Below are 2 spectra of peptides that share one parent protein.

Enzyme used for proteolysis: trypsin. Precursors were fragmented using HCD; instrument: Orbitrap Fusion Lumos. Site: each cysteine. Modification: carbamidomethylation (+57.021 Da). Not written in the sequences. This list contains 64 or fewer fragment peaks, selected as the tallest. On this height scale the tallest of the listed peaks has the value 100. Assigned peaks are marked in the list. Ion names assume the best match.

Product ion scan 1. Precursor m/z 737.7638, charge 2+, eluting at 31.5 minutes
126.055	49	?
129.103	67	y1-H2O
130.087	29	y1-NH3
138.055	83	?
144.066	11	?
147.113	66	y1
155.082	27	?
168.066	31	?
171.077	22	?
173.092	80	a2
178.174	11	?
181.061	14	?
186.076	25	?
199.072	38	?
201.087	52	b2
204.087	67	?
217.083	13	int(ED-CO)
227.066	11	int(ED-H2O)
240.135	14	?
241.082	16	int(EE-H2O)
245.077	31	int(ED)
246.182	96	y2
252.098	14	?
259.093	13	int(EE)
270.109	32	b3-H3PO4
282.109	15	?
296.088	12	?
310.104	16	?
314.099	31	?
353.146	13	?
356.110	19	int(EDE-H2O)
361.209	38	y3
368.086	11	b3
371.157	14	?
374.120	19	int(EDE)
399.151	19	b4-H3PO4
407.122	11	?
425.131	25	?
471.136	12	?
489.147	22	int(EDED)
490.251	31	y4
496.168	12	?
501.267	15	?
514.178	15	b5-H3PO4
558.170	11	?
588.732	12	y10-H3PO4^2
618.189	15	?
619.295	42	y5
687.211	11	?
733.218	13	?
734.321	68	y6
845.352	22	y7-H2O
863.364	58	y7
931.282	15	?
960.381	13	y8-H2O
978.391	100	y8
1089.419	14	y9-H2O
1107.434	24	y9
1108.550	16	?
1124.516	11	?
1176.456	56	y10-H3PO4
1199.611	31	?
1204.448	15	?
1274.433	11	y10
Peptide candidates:
* AES(+79.97)EDEDEEDVK (confidence 0.99)

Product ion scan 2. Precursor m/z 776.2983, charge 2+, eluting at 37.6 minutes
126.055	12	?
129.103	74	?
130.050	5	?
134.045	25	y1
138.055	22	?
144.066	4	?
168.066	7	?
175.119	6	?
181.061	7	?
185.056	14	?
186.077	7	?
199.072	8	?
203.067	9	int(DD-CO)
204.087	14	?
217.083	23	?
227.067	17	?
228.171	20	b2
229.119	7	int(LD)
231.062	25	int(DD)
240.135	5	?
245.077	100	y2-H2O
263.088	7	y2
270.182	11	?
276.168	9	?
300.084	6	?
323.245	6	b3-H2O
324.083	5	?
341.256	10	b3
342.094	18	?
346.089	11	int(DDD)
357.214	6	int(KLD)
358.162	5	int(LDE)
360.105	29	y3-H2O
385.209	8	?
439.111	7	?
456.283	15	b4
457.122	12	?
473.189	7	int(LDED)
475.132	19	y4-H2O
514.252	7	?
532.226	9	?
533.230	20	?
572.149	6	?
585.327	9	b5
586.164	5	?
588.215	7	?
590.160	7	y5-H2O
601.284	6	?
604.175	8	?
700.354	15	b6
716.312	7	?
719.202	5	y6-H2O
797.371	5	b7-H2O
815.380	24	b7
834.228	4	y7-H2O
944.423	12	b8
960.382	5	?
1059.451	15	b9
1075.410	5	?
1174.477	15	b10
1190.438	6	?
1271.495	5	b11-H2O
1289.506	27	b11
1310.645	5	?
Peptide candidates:
* VKLDEDDEDDDED (confidence 0.99)

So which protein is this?
Nucleophosmin (Npm1, Q61937, Mus musculus).

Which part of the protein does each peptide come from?
AESEDEDEEDVK (123-134), VKLDEDDEDDDED (156-168).

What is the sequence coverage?
They account for 25 of the protein's 292 residues (9%).